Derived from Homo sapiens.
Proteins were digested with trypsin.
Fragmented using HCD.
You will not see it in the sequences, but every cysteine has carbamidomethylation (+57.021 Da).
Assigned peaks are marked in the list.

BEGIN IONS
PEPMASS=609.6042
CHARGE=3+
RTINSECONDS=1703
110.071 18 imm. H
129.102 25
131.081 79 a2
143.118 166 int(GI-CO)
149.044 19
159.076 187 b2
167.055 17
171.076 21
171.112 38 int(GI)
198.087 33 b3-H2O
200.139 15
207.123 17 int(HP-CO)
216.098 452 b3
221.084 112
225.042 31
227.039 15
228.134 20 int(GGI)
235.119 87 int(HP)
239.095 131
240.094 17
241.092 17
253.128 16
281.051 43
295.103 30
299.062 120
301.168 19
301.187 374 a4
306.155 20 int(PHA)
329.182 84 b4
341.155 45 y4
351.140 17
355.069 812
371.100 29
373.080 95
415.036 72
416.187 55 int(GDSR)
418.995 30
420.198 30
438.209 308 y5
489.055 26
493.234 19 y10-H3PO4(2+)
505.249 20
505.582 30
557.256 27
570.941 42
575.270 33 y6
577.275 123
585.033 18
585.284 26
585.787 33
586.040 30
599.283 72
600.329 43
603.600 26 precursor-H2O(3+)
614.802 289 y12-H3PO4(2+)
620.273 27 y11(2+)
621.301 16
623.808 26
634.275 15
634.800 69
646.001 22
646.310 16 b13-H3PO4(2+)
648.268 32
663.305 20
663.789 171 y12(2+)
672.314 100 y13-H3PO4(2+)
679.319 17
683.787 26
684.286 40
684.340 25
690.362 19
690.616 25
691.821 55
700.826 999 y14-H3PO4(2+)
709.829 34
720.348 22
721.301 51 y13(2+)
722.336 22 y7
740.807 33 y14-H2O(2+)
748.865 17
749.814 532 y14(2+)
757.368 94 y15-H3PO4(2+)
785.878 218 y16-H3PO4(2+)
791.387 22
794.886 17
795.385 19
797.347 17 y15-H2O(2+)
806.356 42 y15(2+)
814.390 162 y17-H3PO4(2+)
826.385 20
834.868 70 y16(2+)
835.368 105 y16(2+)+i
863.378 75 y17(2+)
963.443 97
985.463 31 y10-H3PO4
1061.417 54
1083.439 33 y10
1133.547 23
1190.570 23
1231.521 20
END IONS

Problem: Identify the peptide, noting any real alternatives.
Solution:
- TGGIGDSRPPS[Phospho]FHPHAGG 0.99

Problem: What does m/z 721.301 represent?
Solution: Peak at m/z 721.301, assigned y13(2+): the last 13 residues (DSRPPSFHPHAGG), charge 2+.

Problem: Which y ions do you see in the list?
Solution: y4, y5, y6, y7, y10, y11, y12, y13, y14, y15, y16 and y17.